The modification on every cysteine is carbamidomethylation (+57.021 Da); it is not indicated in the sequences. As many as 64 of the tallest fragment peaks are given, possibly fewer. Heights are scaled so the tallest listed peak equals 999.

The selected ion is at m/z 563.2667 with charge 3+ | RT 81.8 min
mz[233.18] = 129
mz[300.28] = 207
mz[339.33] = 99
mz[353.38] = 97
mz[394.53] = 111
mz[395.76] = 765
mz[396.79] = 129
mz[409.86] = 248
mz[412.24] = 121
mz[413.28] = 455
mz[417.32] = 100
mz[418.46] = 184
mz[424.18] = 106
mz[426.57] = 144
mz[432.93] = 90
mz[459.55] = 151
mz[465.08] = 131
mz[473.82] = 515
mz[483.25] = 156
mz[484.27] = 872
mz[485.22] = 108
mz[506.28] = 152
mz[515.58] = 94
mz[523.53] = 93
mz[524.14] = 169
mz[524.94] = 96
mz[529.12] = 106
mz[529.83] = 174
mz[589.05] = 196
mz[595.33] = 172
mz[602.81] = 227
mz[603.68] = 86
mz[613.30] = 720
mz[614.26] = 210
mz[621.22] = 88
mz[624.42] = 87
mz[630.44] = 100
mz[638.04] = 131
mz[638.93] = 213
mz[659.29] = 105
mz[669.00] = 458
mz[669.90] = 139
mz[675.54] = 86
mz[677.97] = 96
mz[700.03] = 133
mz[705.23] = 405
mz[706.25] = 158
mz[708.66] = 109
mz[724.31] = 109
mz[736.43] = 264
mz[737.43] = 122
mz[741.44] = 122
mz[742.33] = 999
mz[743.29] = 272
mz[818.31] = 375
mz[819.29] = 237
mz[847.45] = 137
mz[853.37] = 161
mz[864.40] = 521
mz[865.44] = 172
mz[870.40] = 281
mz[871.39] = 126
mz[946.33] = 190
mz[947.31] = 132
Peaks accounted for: 300.28 (y2 +DR(+10)), 413.28 (y3 +I), 484.27 (y4 +A), 613.30 (y5 +E), 742.33 (y6 +E), 870.40 (y7 +Q), 705.23 (b5), 818.31 (b6 +L), 409.86 (b6^2+), 946.33 (b7 +Q), 473.82 (b7^2+), 602.81 (b9^2+ +EE), 595.33 (y5-H2O), 485.22 (y4 iso1), 614.26 (y5 iso1), 706.25 (b5 iso1), 743.29 (y6 iso1), 819.29 (b6 iso1), 871.39 (y7 iso1), 947.31 (b7 iso1)
Call: CLHM(ox)FLQEEAIDR(+10)
How sure: secure, 99%
Calculated mass: 1686.7733 Da
Precursor error: +2.9 ppm
Matched intensity: 50%
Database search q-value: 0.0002
Protein match: Sorting nexin-12 (SNX12, Q9UMY4)
Observed mass: 1686.778 Da
Residues the ladder does not order: C1-F5, D12-R13

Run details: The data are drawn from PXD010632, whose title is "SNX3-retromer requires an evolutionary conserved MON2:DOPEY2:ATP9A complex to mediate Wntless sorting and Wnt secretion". The sample originates from Homo sapiens. Sample conditions: strain: RPE-1; material: cell lysate; extract: GFP nanotrap immunoprecipitation; silac channels: GFP (light), GFP-SNX3 (medium), GFP-SNX12 (heavy). enzyme=trypsin. The instrument in this experiment was LTQ Orbitrap Velos; ions were fragmented by CID. MS2 resolution: low (0.5 m/z tolerance).